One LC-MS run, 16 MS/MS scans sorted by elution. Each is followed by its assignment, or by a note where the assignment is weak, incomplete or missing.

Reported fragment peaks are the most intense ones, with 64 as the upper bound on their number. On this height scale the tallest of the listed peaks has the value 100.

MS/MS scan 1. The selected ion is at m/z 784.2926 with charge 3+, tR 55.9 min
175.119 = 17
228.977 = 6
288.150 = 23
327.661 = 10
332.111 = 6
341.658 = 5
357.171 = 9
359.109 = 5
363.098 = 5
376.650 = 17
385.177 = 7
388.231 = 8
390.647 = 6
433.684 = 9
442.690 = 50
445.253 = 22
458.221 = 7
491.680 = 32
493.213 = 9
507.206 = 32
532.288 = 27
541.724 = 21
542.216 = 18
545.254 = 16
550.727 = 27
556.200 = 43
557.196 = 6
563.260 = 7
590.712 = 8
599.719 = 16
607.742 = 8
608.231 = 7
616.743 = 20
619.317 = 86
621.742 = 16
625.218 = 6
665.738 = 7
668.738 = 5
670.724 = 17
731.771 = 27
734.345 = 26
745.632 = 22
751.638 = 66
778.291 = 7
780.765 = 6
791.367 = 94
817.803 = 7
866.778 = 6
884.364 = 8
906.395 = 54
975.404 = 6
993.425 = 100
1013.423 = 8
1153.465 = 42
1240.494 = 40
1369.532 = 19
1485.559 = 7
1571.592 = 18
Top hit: RMSTS[+79.9663]HSDESC[+57.0215]SDGDSSGGGVR (prob. 55%); alternatively RMS[+79.9663]TSHSDESC[+57.0215]SDGDSSGGGVR (prob. 35%); alternatively RMST[+79.9663]SHSDESC[+57.0215]SDGDSSGGGVR (prob. 5%)
Organism: Caenorhabditis elegans
Observed mass: 2349.856 Da
Annotation (first sequence): y1 at 175.12; y4 at 388.23; y5 at 445.25; y6 at 532.29; y7 at 619.32; y8 at 734.35; y9 at 791.37; y10 at 906.40; y11 at 993.43; y12 at 1153.47; y13 at 1240.49; y14 at 1369.53; y16 at 1571.59; b2 at 288.15; b6++ at 390.65; b8++ at 491.68; b9++ at 556.20; b10++ at 599.72; b13++ at 780.77; b15++ at 866.78; b3-H2O at 357.17; b4-H2O at 458.22; b5-H3PO4 at 545.25; b5-H2O at 625.22; b6-H3PO4++ at 341.66; b7-H3PO4++ at 385.18; b8-H3PO4 at 884.36; b8-H3PO4++ at 442.69; b9-H3PO4 at 1013.42; b9-H3PO4++ at 507.21; b10-H3PO4++ at 550.73; b10-H2O++ at 590.71; b11-H2O++ at 670.72; b13-H3PO4++ at 731.77; b15-H3PO4++ at 817.80; precursor-H3PO4+++ at 751.64; precursor-H2O+++ at 778.29; int(SDE) at 332.11; int(C[+57.0215]SD) at 363.10

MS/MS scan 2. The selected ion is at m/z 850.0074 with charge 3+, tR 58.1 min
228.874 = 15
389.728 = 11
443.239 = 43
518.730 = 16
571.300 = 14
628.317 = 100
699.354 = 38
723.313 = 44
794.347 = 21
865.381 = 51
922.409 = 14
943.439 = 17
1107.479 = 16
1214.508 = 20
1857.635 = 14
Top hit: HQEQAEAAGGGAEDS[+79.9663]SDEAGGAGGGPR (prob. 50%); alternatively HQEQAEAAGGGAEDSS[+79.9663]DEAGGAGGGPR (prob. 40%)
Organism: Caenorhabditis elegans
Observed mass: 2547.000 Da
Annotation (first sequence): y5 at 443.24; y7 at 571.30; y8 at 628.32; y9 at 699.35; y11 at 943.44; b6 at 723.31; b7 at 794.35; b8 at 865.38; b9 at 922.41; b11++ at 518.73; b12 at 1107.48; y14-H3PO4 at 1214.51

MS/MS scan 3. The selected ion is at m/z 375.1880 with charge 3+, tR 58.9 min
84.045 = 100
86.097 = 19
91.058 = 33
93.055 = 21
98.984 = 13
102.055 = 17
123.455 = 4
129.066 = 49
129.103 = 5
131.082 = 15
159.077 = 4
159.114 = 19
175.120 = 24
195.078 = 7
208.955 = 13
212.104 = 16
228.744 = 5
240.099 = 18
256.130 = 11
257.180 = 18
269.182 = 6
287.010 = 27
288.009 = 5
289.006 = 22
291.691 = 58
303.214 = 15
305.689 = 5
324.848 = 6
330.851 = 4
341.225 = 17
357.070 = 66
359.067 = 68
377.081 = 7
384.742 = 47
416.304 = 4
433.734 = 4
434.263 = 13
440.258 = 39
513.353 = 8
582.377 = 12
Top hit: EQSVS[+79.9663]PIKR (prob. 99%)
Mods: phosphorylation on S5
Backbone bonds with an ion: 5 of 8
Organism: Caenorhabditis elegans
Observed mass: 1122.542 Da
Order taken from the database: E1-Q2, S3-S5
Annotation: y1 at 175.12; y2 at 303.21; y3 at 416.30; y4 at 513.35; y4++ at 257.18; y7++ at 433.73; y5-H3PO4 at 582.38; y5-H3PO4++ at 291.69; y6-H3PO4++ at 341.23; y7-H3PO4++ at 384.74; b2-H2O at 240.10; a1 at 102.06; imm. E-H2O at 84.05; imm. L/I at 86.10

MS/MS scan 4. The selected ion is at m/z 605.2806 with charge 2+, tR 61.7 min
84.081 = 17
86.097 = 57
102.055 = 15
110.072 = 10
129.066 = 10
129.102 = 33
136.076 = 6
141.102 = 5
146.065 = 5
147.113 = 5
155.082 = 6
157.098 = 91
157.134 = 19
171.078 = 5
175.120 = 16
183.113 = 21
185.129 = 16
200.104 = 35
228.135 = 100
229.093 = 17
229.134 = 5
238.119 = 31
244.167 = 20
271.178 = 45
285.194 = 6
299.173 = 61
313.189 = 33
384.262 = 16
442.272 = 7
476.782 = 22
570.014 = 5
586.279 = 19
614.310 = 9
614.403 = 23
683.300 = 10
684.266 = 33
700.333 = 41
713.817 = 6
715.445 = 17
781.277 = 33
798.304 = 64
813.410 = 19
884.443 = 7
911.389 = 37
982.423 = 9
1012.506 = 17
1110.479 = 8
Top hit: VGAAINGTDS[+79.9663]PK (prob. 95%)
Mods: phosphorylation on S10
Backbone bonds with an ion: 8 of 11
Organism: Caenorhabditis elegans
Observed mass: 1208.547 Da
Order taken from the database: G7-S10
Annotation: y1 at 147.11; y2 at 244.17; y6 at 684.27; y7 at 798.30; y8 at 911.39; y9 at 982.42; y11 at 1110.48; b2 at 157.10; b3 at 228.14; b4 at 299.17; y3-H3PO4 at 313.19; y6-H3PO4 at 586.28; y7-H3PO4 at 700.33; y7-NH3 at 781.28; y8-H3PO4 at 813.41; y9-H3PO4 at 884.44; y11-H3PO4 at 1012.51; a2 at 129.10; a4 at 271.18; int(GA) at 129.07; int(AI-CO) at 157.13; int(AI) at 185.13; int(GAA) at 200.10; imm. K-NH3 at 84.08; imm. L/I at 86.10

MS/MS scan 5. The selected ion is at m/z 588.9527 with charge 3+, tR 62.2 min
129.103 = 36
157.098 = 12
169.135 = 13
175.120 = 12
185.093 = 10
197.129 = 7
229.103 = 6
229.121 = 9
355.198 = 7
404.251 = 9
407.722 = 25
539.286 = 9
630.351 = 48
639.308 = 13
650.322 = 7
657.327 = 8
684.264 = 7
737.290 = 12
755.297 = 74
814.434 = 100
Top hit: KS[+79.9663]SDVSAPVPSPEKEK (prob. 40%); alternatively KSS[+79.9663]DVSAPVPSPEKEK (prob. 40%); alternatively KSSDVS[+79.9663]APVPSPEKEK (prob. 10%)
Organism: Caenorhabditis elegans
Observed mass: 1763.836 Da
Annotation (first sequence): y3 at 404.25; y5 at 630.35; y7 at 814.43; y7++ at 407.72; b6 at 684.26; b7 at 755.30; y1-H2O at 129.10; b7-H3PO4 at 657.33; b7-H2O at 737.29; int(PS-CO) at 157.10; int(PV-CO) at 169.14; int(PS) at 185.09; int(PV) at 197.13; int(PEK) at 355.20; int(PSPEK) at 539.29

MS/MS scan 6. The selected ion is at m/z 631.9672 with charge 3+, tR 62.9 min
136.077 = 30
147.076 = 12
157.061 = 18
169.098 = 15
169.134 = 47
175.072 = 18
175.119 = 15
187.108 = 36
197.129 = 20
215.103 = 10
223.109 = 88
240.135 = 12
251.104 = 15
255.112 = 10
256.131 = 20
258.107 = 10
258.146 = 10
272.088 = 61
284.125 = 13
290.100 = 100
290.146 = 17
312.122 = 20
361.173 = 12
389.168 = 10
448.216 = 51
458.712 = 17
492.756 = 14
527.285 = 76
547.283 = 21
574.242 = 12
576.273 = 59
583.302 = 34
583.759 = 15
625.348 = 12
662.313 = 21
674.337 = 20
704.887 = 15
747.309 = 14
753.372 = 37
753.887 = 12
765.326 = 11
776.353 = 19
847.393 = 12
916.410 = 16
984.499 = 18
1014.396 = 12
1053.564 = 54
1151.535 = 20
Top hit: SSDVSAPVPS[+79.9663]PEKEKEK (prob. 90%)
Mods: phosphorylation on S10
Backbone bonds with an ion: 5 of 16
Organism: Caenorhabditis elegans
Observed mass: 1892.880 Da
Order taken from the database: S5-A6, P7-V8, P9-K17
Annotation: y9 at 1151.54; y9++ at 576.27; y11++ at 674.34; y13++ at 753.37; b2 at 175.07; b3 at 290.10; b4 at 389.17; y2-H2O at 258.15; y9-H3PO4 at 1053.56; y9-H3PO4++ at 527.29; y11-H3PO4++ at 625.35; b2-H2O at 157.06; b3-H2O at 272.09; a2 at 147.08; a4 at 361.17; int(AP) at 169.10; int(PV-CO) at 169.13; int(VS) at 187.11; int(PV) at 197.13; int(DV) at 215.10; int(SAP) at 256.13

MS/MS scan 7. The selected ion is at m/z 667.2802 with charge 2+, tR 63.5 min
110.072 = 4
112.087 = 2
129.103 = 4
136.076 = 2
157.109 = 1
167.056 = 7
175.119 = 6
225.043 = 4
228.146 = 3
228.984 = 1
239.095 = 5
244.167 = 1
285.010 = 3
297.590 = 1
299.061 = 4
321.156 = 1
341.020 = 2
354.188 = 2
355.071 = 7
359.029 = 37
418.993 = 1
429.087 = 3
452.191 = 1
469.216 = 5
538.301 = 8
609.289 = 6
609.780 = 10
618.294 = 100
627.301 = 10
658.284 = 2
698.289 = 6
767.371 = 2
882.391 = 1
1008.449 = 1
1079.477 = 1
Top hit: RAGS[+79.9663]DNDLSYR (prob. 99%)
Mods: phosphorylation on S4
Backbone bonds with an ion: 5 of 10
Organism: Caenorhabditis elegans
Observed mass: 1332.546 Da
Order taken from the database: R1-A2, G3-S4, N6-D7, L8-Y10
Annotation: y1 at 175.12; y4 at 538.30; y6 at 767.37; y7 at 882.39; b2 at 228.15; y1-H2O at 157.11; y2-NH3 at 321.16; y9-H3PO4 at 1008.45; y10-H3PO4 at 1079.48; b4-H3PO4 at 354.19; b5-H3PO4 at 469.22; b7-H3PO4 at 698.29; precursor-H3PO4++ at 618.29; precursor-H2O++ at 658.28; imm. R-NH3 at 112.09; imm. Y at 136.08

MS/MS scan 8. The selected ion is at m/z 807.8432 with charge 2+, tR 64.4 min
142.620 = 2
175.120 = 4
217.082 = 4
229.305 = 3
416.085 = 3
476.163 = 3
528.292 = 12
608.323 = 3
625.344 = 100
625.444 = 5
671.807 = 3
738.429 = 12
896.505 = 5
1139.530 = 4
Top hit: TDSGDY[+79.9663]GTLPPQQR (prob. 95%)
Mods: phosphorylation on Y6
Backbone bonds with an ion: 7 of 13
Organism: Caenorhabditis elegans
Observed mass: 1613.672 Da
Order taken from the database: T1-D2, S3-D5, G7-T8, P11-Q13
Annotation: y1 at 175.12; y4 at 528.29; y5 at 625.34; y6 at 738.43; y8 at 896.51; y9 at 1139.53; b2 at 217.08; b5 at 476.16; y5-NH3 at 608.32; int(GDY[+79.9663]) at 416.09

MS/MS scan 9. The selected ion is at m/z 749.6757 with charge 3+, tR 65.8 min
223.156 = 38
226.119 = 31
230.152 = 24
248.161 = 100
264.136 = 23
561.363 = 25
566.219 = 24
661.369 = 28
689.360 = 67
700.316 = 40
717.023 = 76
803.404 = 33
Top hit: RTSSGSLNKGDS[+79.9663]EDGDVTLTK (prob. 50%); alternatively RTSSGSLNKGDSEDGDVTLT[+79.9663]K (prob. 5%); alternatively something else (prob. 45%)
Observed mass: 2246.005 Da
Annotation (first sequence): y2 at 248.16; y5 at 561.36; b7 at 689.36; b8 at 803.40; y2-H2O at 230.15; precursor-H3PO4+++ at 717.02

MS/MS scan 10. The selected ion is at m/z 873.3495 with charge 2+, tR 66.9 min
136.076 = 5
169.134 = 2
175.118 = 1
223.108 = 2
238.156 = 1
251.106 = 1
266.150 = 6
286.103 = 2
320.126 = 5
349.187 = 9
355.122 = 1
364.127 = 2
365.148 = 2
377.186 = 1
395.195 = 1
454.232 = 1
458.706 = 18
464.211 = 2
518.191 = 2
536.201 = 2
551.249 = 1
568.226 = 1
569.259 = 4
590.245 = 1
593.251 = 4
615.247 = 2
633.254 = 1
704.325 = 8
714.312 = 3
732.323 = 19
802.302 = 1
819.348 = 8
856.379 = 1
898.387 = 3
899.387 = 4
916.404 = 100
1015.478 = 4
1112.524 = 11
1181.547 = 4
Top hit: YSSES[+79.9663]PVPPEEDSSR (prob. 95%); alternatively YSS[+79.9663]ESPVPPEEDSSR (prob. 5%)
Mods: phosphorylation on S5
Backbone bonds with an ion: 9 of 14
Organism: Caenorhabditis elegans
Observed mass: 1744.684 Da
Order taken from the database: Y1-S2, S3-S5, P9-E10
Annotation (first sequence): y1 at 175.12; y3 at 349.19; y4 at 464.21; y5 at 593.25; y7 at 819.35; y8 at 916.40; y8++ at 458.71; y9 at 1015.48; y10 at 1112.52; b2 at 251.11; y8-H2O at 898.39; y8-NH3 at 899.39; y11-H3PO4 at 1181.55; b3-H2O at 320.13; b5-H3PO4 at 536.20; b6-H3PO4 at 633.25; b7-H3PO4 at 732.32; a2 at 223.11; int(S[+79.9663]PV) at 364.13; int(PPEED) at 568.23; imm. Y at 136.08

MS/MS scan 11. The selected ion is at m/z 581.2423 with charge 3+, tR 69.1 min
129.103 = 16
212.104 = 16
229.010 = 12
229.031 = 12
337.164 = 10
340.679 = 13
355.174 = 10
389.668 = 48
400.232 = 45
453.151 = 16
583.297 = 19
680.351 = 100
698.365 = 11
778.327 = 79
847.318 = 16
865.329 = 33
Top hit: ERS[+79.9663]PPSMVPNS[+79.9663]PQR (prob. 90%)
Mods: phosphorylation on S3 and phosphorylation on S11
Backbone bonds with an ion: 4 of 13
Organism: Caenorhabditis elegans
Observed mass: 1740.705 Da
Order taken from the database: E1-S3, P4-M7, P9-S11, P12-R14
Annotation: y3 at 400.23; y6 at 778.33; y6++ at 389.67; b3 at 453.15; b7 at 865.33; y5-H3PO4 at 583.30; y6-H3PO4 at 680.35; y6-H3PO4++ at 340.68; b3-H3PO4 at 355.17; b7-H2O at 847.32; int(PN) at 212.10

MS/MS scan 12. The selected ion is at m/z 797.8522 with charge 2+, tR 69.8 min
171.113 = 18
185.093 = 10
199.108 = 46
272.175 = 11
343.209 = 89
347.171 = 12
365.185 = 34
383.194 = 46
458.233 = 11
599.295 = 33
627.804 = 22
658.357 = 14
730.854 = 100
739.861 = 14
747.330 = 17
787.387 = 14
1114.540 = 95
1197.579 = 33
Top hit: TPTT[+79.9663]PTEETVDAPR (prob. 98%)
Mods: phosphorylation on T4
Backbone bonds with an ion: 8 of 13
Observed mass: 1593.690 Da
Order taken from the database: T3-T4, P5-E7, T9-V10, P13-R14
Annotation: y2 at 272.18; y3 at 343.21; y4 at 458.23; y6 at 658.36; y7 at 787.39; y10 at 1114.54; y13++ at 747.33; b2 at 199.11; y11-H3PO4 at 1197.58; y11-H3PO4++ at 599.30; b4-H3PO4 at 383.19; a2 at 171.11

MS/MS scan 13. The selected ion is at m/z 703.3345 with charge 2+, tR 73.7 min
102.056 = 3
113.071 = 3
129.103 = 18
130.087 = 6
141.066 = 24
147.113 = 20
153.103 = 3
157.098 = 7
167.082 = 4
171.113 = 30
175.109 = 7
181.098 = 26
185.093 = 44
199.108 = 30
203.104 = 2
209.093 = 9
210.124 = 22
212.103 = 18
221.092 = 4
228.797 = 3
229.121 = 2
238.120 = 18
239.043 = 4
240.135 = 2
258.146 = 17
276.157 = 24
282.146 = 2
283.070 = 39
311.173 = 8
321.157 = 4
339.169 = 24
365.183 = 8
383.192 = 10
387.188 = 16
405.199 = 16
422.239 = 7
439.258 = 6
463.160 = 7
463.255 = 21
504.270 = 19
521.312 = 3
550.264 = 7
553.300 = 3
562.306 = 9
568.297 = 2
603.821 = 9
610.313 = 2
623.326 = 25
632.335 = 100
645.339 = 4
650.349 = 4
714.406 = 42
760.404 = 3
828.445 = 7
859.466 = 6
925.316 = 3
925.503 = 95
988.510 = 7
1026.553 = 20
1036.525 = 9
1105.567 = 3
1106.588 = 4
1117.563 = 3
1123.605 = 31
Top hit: TT[+79.9663]PTPNPIVEEK (prob. 95%)
Mods: phosphorylation on T2
Backbone bonds with an ion: 9 of 11
Organism: Caenorhabditis elegans
Observed mass: 1404.654 Da
Order taken from the database: T1-T2, P7-I8
Annotation: y1 at 147.11; y2 at 276.16; y3 at 405.20; y4 at 504.27; y6 at 714.41; y7 at 828.45; y8 at 925.50; y8++ at 463.26; y9 at 1026.55; y10 at 1123.61; y10++ at 562.31; b2 at 283.07; y1-H2O at 129.10; y1-NH3 at 130.09; y2-H2O at 258.15; y3-H2O at 387.19; y10-NH3 at 1106.59; y10-H2O++ at 553.30; y11-H3PO4++ at 603.82; b2-H3PO4 at 185.09; b3-H3PO4 at 282.15; b4-H3PO4 at 383.19; b4-H2O at 463.16; int(PT-CO) at 171.11; int(PT-H2O) at 181.10; int(PT) at 199.11; int(PN) at 212.10; int(VE) at 229.12; int(PNPI) at 422.24; int(PIVE) at 439.26; int(PNPIV) at 521.31; int(PIVEE) at 568.30; int(PNPIVE) at 650.35; imm. E at 102.06

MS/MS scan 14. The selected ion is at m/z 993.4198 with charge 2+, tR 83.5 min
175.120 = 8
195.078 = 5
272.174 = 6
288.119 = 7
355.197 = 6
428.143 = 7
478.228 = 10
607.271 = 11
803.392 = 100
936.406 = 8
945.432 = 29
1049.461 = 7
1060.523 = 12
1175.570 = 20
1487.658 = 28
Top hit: ETGIGS[+79.9663]GEDGSLPVESSER (prob. 90%)
Mods: phosphorylation on S6
Backbone bonds with an ion: 6 of 18
Organism: Caenorhabditis elegans
Observed mass: 1984.825 Da
Order taken from the database: E1-G3, I4-D9, G10-L12, P13-V14, S16-E18
Annotation: y1 at 175.12; y4 at 478.23; y5 at 607.27; y7 at 803.39; y10 at 1060.52; b3 at 288.12; y15-H3PO4 at 1487.66; int(GSLP) at 355.20

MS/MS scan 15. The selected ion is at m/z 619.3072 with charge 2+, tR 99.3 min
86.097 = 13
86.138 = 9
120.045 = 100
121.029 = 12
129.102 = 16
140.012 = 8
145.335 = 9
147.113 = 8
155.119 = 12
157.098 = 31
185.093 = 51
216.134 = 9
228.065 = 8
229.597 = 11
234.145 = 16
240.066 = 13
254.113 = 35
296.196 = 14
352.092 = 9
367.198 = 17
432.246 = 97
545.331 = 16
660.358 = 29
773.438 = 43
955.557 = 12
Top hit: SPS[+79.9663]LLDIPTSK (prob. 95%)
Mods: phosphorylation on S3
Backbone bonds with an ion: 8 of 10
Organism: Caenorhabditis elegans
Observed mass: 1236.600 Da
Order taken from the database: S1-P2, P8-T9
Annotation: y1 at 147.11; y2 at 234.15; y4 at 432.25; y5 at 545.33; y6 at 660.36; y7 at 773.44; b2 at 185.09; b3 at 352.09; y1-H2O at 129.10; y2-H2O at 216.13; y9-H3PO4 at 955.56; b3-H3PO4 at 254.11; b4-H3PO4 at 367.20; a2 at 157.10; imm. L/I at 86.10

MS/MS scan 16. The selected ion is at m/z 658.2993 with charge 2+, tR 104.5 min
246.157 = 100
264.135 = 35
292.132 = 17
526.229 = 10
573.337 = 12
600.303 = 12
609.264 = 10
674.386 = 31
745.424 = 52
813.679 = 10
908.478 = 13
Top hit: [+42.0106]-TS[+79.9663]PYATIVDAR (prob. 85%); alternatively [+42.0106]-T[+79.9663]SPYATIVDAR (prob. 10%)
Mods: acetylation on the N-terminus and phosphorylation on S2
Backbone bonds with an ion: 5 of 10
Organism: Caenorhabditis elegans
Observed mass: 1314.584 Da
Order taken from the database: T1-P3, I7-D9, A10-R11
Annotation (first sequence): y2 at 246.16; y5 at 573.34; y6 at 674.39; y7 at 745.42; y8 at 908.48

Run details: Sampled organism(s): Caenorhabditis elegans. Recorded for this sample: material: whole animals, neuronal proteins labelled by TurboID; genotype: pan-neuronal pkc-1(A160E) gain of function; pan-neuronal TurboID; time: young adult; extract: streptavidin-enriched proteins, phosphopeptides. The digest was prepared with trypsin. Measured on Q Exactive HF (HCD).